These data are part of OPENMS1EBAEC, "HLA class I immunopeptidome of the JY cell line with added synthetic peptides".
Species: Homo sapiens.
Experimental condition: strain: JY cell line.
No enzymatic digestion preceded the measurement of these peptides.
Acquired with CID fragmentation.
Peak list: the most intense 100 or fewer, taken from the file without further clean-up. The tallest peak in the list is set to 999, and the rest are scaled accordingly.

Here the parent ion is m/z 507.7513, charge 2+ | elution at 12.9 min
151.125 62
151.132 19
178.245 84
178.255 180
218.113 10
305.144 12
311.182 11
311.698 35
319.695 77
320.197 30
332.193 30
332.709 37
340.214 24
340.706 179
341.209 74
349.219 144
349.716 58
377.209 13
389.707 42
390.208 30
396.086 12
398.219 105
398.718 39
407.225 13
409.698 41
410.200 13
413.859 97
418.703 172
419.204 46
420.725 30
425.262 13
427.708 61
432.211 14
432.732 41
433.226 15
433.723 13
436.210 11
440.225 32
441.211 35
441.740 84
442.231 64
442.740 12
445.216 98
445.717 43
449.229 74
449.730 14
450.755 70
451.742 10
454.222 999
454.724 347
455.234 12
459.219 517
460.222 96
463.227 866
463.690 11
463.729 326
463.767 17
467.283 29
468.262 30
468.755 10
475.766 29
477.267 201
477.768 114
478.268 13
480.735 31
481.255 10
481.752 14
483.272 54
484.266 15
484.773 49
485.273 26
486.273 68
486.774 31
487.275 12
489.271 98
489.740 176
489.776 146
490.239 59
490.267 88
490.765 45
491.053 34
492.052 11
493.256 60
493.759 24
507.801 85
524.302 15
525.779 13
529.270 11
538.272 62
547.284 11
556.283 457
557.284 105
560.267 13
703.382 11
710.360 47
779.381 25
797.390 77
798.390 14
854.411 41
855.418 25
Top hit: SPRGGTPGSGAA
Estimated confidence: 99%
Next best: -
PTMs: none | Monoisotopic mass: 1013.4890 Da | Precursor mass error: -1.0 ppm | Share of listed intensity explained: 54% | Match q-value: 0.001 | Protein: AT-rich interactive domain-containing protein 1A (ARID1A, O14497) | Location: 233-244 | Taxon: Homo sapiens | Order not fixed by the main ion series: S1-G5, P7-G8
What each peak is: y3 = 218.113 | y4 = 305.144 | int(PRG) = 311.182 | b10-H2O++ = 418.703 | b10-H2O++ M+1 = 419.204 | b10++ = 427.708 | y6-H2O = 441.211 | b11-H2O++ = 454.222 | b11-H2O++ M+1 = 454.724 | b5 = 455.234 | y6 = 459.219 | y6 M+1 = 460.222 | b11++ = 463.227 | b11++ M+1 = 463.729 | b6-H2O = 538.272 | b6 = 556.283 | b6 M+1 = 557.284 | y7 = 560.267 | b8 = 710.360 | b9-H2O = 779.381 | b9 = 797.390 | b9 M+1 = 798.390 | b10 = 854.411 | b10 M+1 = 855.418